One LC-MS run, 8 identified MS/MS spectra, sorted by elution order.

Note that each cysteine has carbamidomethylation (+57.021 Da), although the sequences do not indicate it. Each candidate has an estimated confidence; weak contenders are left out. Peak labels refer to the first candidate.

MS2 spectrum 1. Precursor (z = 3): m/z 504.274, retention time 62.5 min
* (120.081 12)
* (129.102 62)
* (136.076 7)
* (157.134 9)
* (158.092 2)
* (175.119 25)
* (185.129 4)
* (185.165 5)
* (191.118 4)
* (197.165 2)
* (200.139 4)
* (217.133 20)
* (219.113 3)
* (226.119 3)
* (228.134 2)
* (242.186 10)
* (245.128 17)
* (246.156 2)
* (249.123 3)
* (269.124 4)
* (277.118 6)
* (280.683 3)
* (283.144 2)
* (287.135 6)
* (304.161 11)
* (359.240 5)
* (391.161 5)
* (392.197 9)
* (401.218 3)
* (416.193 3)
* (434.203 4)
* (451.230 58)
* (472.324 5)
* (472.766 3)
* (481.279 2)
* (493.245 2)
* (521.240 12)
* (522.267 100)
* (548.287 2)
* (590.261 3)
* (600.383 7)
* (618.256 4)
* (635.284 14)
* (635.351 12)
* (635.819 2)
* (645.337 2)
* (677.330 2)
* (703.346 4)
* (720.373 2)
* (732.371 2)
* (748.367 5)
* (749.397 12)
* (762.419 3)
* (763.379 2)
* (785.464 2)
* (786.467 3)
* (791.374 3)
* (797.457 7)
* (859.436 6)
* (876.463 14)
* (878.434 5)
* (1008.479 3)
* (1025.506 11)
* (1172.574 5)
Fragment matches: {"175.119": "y1", "304.161": "y2", "451.230": "y3", "226.119": "y3^2+", "522.267": "y4", "635.351": "y5", "749.397": "y6", "878.434": "y7", "1025.506": "y8", "1172.574": "y9", "242.186": "b2", "762.419": "b6", "876.463": "b7", "158.092": "y1-NH3", "287.135": "y2-NH3", "434.203": "y3-NH3", "732.371": "y6-NH3", "1008.479": "y8-NH3", "859.436": "b7-NH3", "191.118": "int AF-CO", "200.139": "int NI-CO", "217.133": "int PF-CO", "219.113": "int AF", "228.134": "int NI", "245.128": "int PF", "249.123": "int FE-CO", "277.118": "int FE", "391.161": "int FEN", "392.197": "int PFF", "521.240": "int PFFE", "635.284": "int PFFEN", "748.367": "int PFFENI", "120.081": "imm(F)"}
First choice: LKPFFENIAFER
Certainty: 0.98
Intensity explained: 71%
Source protein: NADH-quinone oxidoreductase subunit D (nuoD, A0AA86AIU8)
Stretches of unproven order: L1-K2
Looks chimeric with: AIYFGATGGAGALLAR, 3+, precursor 503.61. Ions: b2 185.129, y2 246.156, y3 359.240, y4 472.324, y6 600.383, y9 785.464

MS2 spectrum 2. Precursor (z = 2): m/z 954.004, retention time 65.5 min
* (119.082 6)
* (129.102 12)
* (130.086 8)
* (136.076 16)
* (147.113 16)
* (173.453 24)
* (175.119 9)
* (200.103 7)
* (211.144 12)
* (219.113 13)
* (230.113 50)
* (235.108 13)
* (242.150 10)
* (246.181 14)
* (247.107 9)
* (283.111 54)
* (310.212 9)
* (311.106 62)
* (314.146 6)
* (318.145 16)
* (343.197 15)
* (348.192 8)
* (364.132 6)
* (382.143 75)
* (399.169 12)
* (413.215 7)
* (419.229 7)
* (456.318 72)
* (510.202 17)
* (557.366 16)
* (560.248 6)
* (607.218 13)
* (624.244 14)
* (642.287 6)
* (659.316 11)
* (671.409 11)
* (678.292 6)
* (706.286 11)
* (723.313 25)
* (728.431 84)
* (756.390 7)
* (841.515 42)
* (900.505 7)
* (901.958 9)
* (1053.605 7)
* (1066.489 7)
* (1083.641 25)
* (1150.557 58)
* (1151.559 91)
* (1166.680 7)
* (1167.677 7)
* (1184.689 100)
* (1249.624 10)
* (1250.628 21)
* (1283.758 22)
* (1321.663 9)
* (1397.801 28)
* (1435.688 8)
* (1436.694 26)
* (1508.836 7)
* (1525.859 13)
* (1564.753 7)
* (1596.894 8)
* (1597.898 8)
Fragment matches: {"147.113": "y1", "246.181": "y2", "456.318": "y4", "557.366": "y5", "671.409": "y6", "728.431": "y7", "841.515": "y8", "1083.641": "y10", "1184.689": "y11", "1283.758": "y12", "1397.801": "y13", "1525.859": "y14", "1596.894": "y15", "311.106": "b2", "382.143": "b3", "510.202": "b4", "624.244": "b5", "723.313": "b6", "1066.489": "b9", "129.102": "y1-H2O", "130.086": "y1-NH3", "1166.680": "y11-H2O", "1508.836": "y14-NH3", "247.107": "b2-CH4SO", "318.145": "b3-CH4SO", "364.132": "b3-H2O", "560.248": "b5-CH4SO", "607.218": "b5-NH3", "659.316": "b6-CH4SO", "706.286": "b6-NH3", "283.111": "a2", "200.103": "int AQ", "211.144": "int PL", "235.108": "int YA", "310.212": "int PLV", "314.146": "int AQN", "413.215": "int AQNV", "136.076": "imm(Y)", "1167.677": "y11-H2O isotope", "1597.898": "y15 isotope"}
First choice: M(+15.99)YAQNVTELIGNTPLVK
Certainty: 0.99
Intensity explained: 68%
Stretches of unproven order: M1-Y2, E8-L9, P14-L15
Looks chimeric with: TQLQDAVPMTLEQEFR, 2+, precursor 953.47. Ions: y1 175.119, b2 230.113, b3 343.197, b7 756.390, y9 1150.557, y10 1249.624, y12 1435.688

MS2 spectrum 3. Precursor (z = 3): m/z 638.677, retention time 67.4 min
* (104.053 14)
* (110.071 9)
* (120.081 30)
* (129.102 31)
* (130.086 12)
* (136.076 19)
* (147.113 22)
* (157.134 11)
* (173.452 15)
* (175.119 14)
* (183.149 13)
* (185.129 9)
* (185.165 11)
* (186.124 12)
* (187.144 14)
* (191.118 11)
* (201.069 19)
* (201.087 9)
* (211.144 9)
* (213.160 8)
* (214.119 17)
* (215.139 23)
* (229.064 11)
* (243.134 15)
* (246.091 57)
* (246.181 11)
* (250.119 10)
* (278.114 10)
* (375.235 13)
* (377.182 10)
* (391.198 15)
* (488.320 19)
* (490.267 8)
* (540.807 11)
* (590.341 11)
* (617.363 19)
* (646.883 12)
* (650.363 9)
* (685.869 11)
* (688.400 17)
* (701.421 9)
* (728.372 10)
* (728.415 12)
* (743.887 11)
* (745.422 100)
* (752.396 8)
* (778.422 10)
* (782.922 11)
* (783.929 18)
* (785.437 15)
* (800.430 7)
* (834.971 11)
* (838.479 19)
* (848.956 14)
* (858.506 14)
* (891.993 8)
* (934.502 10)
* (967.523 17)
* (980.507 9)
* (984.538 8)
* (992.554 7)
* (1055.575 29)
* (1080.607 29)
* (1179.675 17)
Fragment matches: {"147.113": "y1", "246.181": "y2", "701.421": "y6", "838.479": "y7", "967.523": "y8", "1080.607": "y9", "540.807": "y9^2+", "1179.675": "y10", "590.341": "y10^2+", "646.883": "y11^2+", "728.415": "y12^2+", "785.437": "y13^2+", "834.971": "y14^2+", "891.993": "y15^2+", "246.091": "b2", "129.102": "y1-H2O", "130.086": "y1-NH3", "229.064": "b2-NH3", "377.182": "int VNY", "391.198": "int NYL", "490.267": "int VNYL", "104.053": "imm(M)", "110.071": "imm(H)", "136.076": "imm(Y)"}
First choice: MNVNYLVLEHDINLVK
Certainty: 0.99
Intensity explained: 39%
Source protein: Glutathione-regulated potassium-efflux system protein KefB (kefB, A0AA86ANZ2)
Stretches of unproven order: D11-L14

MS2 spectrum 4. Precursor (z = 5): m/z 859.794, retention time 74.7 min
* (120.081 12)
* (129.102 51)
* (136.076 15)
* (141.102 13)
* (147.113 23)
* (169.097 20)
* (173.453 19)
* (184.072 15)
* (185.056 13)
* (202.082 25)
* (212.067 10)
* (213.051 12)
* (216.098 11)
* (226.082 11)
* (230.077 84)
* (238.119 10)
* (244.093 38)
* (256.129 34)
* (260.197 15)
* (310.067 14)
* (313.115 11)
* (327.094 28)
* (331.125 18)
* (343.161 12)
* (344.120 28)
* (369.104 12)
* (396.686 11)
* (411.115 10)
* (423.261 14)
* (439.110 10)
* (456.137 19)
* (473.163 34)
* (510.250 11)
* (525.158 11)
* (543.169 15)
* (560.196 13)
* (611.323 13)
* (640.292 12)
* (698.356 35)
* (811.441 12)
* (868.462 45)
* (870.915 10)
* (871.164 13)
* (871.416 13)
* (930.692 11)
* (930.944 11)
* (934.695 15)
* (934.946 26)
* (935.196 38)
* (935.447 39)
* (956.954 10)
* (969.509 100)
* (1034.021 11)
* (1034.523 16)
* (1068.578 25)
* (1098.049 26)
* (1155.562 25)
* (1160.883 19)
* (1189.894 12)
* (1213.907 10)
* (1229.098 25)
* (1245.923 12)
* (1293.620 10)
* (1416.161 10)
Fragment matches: {"147.113": "y1", "260.197": "y2", "423.261": "y3", "611.323": "y5", "698.356": "y6", "811.441": "y7", "868.462": "y8", "969.509": "y9", "1068.578": "y10", "1034.021": "y18^2+", "1098.049": "y20^2+", "1155.562": "y21^2+", "1229.098": "y22^2+", "1293.620": "y23^2+", "1416.161": "y25^2+", "1160.883": "y31^3+", "1189.894": "y32^3+", "1245.923": "y34^3+", "230.077": "b2", "344.120": "b3", "473.163": "b4", "560.196": "b5", "129.102": "y1-H2O", "212.067": "b2-H2O", "213.051": "b2-NH3", "327.094": "b3-NH3", "456.137": "b4-NH3", "543.169": "b5-NH3", "202.082": "a2", "141.102": "int PA-CO", "169.097": "int PA", "216.098": "int GAS", "226.082": "int NE-H2O", "238.119": "int SPA-H2O", "244.093": "int NE", "256.129": "int SPA", "313.115": "int NES-H2O", "331.125": "int NES", "343.161": "int SPAS", "120.081": "imm(F)", "136.076": "imm(Y)", "1034.523": "y18^2+ isotope"}
First choice: NDNESPASPTSHNINMEFDGASFKFDMDKVTGISGMYLK
Certainty: 0.99
Intensity explained: 75%
Source protein: DUF3373 domain-containing protein (SMUL_3260, A0AA86ARK4)
Stretches of unproven order: N1-D2, P6-A7, P9-I14, N15-M16, G20-A21, S22-K29, G35-M36

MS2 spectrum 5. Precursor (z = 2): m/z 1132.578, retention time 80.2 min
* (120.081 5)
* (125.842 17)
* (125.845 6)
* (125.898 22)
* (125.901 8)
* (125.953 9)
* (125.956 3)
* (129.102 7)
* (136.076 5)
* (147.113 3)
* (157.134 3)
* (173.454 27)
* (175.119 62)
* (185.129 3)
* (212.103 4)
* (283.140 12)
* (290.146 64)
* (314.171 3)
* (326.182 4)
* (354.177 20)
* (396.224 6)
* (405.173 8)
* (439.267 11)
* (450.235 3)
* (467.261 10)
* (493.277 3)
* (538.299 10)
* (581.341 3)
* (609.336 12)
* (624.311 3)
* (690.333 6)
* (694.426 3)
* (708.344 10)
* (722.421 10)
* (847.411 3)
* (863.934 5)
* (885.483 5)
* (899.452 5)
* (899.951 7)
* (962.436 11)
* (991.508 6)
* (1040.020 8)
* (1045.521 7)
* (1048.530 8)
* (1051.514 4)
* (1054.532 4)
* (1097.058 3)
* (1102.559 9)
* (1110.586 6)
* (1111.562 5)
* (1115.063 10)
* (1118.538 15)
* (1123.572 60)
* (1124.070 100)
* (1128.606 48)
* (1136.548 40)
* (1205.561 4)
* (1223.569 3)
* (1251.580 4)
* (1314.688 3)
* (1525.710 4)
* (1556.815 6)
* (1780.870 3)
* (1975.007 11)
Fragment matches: {"175.119": "y1", "290.146": "y2", "405.173": "y3", "708.344": "y5", "1136.548": "y8", "1251.580": "y9", "690.333": "y10^2+", "863.934": "y13^2+", "899.452": "y14^2+", "991.508": "y16^2+", "1048.530": "y17^2+", "1097.058": "y18^2+", "283.140": "b3", "354.177": "b4", "467.261": "b5", "538.299": "b6", "609.336": "b7", "722.421": "b8", "885.483": "b9", "1128.606": "b11", "1314.688": "b12", "1556.815": "b14", "1975.007": "b17", "1045.521": "b18^2+", "1118.538": "y8-H2O", "1525.710": "y11-NH3", "1780.870": "y14-NH3", "1040.020": "y17-NH3^2+", "450.235": "b5-NH3", "1110.586": "b11-H2O", "326.182": "a4", "439.267": "a5", "581.341": "a7", "694.426": "a8", "1123.572": "parent-H2O^2+", "1124.070": "parent-NH3^2+", "157.134": "int AI-CO", "185.129": "int AI", "212.103": "int PN", "396.224": "int PNAI", "120.081": "imm(F)", "136.076": "imm(Y)", "899.951": "y14^2+ isotope"}
First choice: APNAIAALYKDWIEFRDDR
Certainty: 0.99
Intensity explained: 79%
Source protein: Pyruvate-ferredoxin/flavodoxin oxidoreductase (por, A0AA86AQI5)
Stretches of unproven order: I13-E14, F15-R16

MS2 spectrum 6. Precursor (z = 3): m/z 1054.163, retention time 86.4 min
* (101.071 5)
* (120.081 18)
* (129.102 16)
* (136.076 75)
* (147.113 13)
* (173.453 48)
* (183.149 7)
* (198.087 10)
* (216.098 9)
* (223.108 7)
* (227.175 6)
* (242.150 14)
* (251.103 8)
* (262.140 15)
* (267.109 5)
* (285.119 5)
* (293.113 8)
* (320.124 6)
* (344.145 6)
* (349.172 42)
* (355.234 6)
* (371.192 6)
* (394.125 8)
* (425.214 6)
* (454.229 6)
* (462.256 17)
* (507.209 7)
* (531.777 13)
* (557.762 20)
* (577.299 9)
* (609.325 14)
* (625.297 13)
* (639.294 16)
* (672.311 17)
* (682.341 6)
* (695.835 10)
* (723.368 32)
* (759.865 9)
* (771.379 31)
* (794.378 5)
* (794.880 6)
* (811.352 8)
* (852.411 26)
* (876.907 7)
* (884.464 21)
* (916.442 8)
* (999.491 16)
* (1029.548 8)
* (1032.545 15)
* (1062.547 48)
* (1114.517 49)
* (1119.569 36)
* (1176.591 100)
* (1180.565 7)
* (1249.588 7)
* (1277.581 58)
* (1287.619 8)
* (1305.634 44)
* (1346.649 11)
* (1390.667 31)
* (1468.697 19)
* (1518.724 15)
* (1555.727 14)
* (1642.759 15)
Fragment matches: {"147.113": "y1", "262.140": "y2", "349.172": "y3", "462.256": "y4", "609.325": "y5", "723.368": "y6", "852.411": "y7", "1062.547": "y9", "531.777": "y9^2+", "1119.569": "y10", "1176.591": "y11", "1305.634": "y12", "1468.697": "y13", "1555.727": "y14", "1642.759": "y15", "672.311": "b6", "771.379": "b7", "884.464": "b8", "999.491": "b9", "1114.517": "b10", "557.762": "b10^2+", "1277.581": "b11", "639.294": "b11^2+", "1390.667": "b12", "695.835": "b12^2+", "1518.724": "b13", "759.865": "b13^2+", "129.102": "y1-H2O", "1287.619": "y12-H2O", "876.907": "y16-H2O^2+", "794.378": "b14-H2O^2+", "1249.588": "a11", "198.087": "int QS-H2O", "216.098": "int QS", "223.108": "int SY-CO", "242.150": "int LQ", "251.103": "int SY", "293.113": "int YE", "344.145": "int LDD", "394.125": "int DDY", "454.229": "int PLEN", "507.209": "int LDDY", "101.071": "imm(Q)", "120.081": "imm(F)", "136.076": "imm(Y)", "794.880": "b14-H2O^2+ isotope"}
First choice: VSSHFNVLDDYLQSSYEGGPLENFLSDK
Certainty: 0.99
Intensity explained: 84%
Source protein: Protein TolB (SMUL_0692, A0AA86AJS5)
Stretches of unproven order: V1-N6, P20-L21

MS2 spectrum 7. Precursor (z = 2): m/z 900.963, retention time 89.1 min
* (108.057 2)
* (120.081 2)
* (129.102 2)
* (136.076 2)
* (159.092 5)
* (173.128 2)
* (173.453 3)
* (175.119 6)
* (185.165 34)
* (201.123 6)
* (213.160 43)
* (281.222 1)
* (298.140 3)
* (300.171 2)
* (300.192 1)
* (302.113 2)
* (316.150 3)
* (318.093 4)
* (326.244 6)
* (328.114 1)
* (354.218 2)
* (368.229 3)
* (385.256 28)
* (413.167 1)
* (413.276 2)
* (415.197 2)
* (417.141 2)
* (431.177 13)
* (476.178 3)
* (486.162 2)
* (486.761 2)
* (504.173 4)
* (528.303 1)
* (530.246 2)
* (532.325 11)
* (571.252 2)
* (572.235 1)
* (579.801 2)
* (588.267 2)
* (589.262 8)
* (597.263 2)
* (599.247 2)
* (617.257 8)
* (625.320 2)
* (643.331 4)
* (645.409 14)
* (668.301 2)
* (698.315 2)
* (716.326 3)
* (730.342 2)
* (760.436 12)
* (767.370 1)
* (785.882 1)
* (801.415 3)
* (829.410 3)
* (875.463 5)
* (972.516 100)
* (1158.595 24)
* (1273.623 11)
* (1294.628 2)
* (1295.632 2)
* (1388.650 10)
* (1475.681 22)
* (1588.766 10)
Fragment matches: {"175.119": "y1", "385.256": "y3", "532.325": "y4", "645.409": "y5", "760.436": "y6", "875.463": "y7", "972.516": "y8", "486.761": "y8^2+", "1158.595": "y9", "579.801": "y9^2+", "1273.623": "y10", "1388.650": "y11", "1475.681": "y12", "1588.766": "y13", "213.160": "b2", "326.244": "b3", "413.276": "b4", "528.303": "b5", "643.331": "b6", "829.410": "b7", "368.229": "y3-NH3", "785.882": "y13-H2O^2+", "625.320": "b6-H2O", "185.165": "a2", "801.415": "a7", "173.128": "int LS-CO", "201.123": "int LS", "298.140": "int LSD-H2O", "300.192": "int VLS", "302.113": "int DW", "316.150": "int LSD", "318.093": "int SDD", "328.114": "int PDD", "417.141": "int DDW", "431.177": "int LSDD", "504.173": "int SDDW", "588.267": "int PDDLF", "120.081": "imm(F)", "159.092": "imm(W)"}
First choice: LVLSDDWPDDLFPLR
Certainty: 0.99
Intensity explained: 87%
Source protein: Hydrogenase-4 component G, large subunit (hyfG, A0AA86ANG5)
Stretches of unproven order: L1-V2, P13-L14

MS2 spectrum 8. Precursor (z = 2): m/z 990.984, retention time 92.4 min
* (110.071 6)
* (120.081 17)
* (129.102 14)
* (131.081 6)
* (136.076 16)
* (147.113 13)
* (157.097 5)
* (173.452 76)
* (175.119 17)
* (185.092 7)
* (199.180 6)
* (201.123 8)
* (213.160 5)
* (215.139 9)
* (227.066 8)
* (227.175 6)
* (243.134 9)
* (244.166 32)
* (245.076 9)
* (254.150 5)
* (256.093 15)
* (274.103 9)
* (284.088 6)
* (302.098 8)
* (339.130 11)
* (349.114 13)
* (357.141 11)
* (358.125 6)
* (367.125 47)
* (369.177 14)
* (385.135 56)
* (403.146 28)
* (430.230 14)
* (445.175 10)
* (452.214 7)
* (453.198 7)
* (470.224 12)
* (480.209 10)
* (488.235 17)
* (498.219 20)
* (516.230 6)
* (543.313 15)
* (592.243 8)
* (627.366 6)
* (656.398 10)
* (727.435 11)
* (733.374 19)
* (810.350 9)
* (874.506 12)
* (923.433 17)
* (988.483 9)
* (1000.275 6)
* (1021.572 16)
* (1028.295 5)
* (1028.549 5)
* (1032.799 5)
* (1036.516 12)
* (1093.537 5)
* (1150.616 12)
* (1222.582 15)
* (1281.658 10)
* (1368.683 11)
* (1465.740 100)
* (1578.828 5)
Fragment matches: {"147.113": "y1", "244.166": "y2", "430.230": "y4", "543.313": "y5", "656.398": "y6", "727.435": "y7", "874.506": "y8", "1021.572": "y9", "1150.616": "y10", "1281.658": "y11", "1368.683": "y12", "1465.740": "y13", "733.374": "y13^2+", "1578.828": "y14", "245.076": "b2", "302.098": "b3", "403.146": "b4", "516.230": "b5", "129.102": "y1-H2O", "227.066": "b2-H2O", "284.088": "b3-H2O", "385.135": "b4-H2O", "498.219": "b5-H2O", "274.103": "a3", "488.235": "a5", "157.097": "int PS-CO", "185.092": "int PS", "199.180": "int LL-CO", "215.139": "int TL", "227.175": "int LL", "445.175": "int PSME", "592.243": "int PSMEF", "120.081": "imm(F)"}
First choice: EDGTLPSMEFFALLGEPK
Certainty: 0.99
Intensity explained: 57%
Source protein: NAD(+) diphosphatase (nudC, A0AA86AMU8)
Stretches of unproven order: E1-D2, G15-E16

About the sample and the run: The study's record names Sulfurospirillum multivorans and Sulfurospirillum cavolei NBRC 109482. Experimental condition: material: cells; extract: crude extract, short SDS gel cleanup. Digested with trypsin. Spectra from Orbitrap Fusion, fragmentation method HCD.